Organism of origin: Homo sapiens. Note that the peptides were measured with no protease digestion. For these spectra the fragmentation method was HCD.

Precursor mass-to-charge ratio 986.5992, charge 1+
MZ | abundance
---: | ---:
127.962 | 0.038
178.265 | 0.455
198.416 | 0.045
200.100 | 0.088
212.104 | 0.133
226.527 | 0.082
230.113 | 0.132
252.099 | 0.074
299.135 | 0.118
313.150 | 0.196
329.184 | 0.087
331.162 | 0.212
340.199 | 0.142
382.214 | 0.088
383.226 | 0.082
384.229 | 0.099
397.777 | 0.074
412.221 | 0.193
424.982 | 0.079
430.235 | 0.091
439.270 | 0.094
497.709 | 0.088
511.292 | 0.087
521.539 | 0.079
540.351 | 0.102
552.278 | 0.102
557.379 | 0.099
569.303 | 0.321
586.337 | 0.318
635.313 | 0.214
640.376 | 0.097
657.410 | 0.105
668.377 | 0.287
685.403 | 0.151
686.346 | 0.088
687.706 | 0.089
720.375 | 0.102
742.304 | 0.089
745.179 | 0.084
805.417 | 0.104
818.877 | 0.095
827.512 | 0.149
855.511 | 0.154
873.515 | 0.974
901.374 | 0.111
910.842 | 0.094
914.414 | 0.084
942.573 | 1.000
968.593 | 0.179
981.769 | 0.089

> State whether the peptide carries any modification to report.
No reportable modification.

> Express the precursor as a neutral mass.
Applying (m/z − 1.00728) × 1 yields 985.592 Da.

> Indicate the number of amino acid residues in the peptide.
Its length is 9 residues.

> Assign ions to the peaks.
b2	230.11
internal QTV	329.18
b3	331.16
b4-H2O	412.22
b4	430.24
y5-NH3	540.35
y5	557.38
b5-NH3	569.30
b5	586.34
a6	657.41
b6-NH3	668.38
b6	685.40
a8	827.51
b8	855.51
precursor-H2O	968.59

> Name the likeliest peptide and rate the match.
TQTVRVVAL
Posterior probability: 99%
Lower-ranked matches: nothing close

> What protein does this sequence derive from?
Phosphomevalonate kinase (PMVK, Q15126), residues 126 to 134.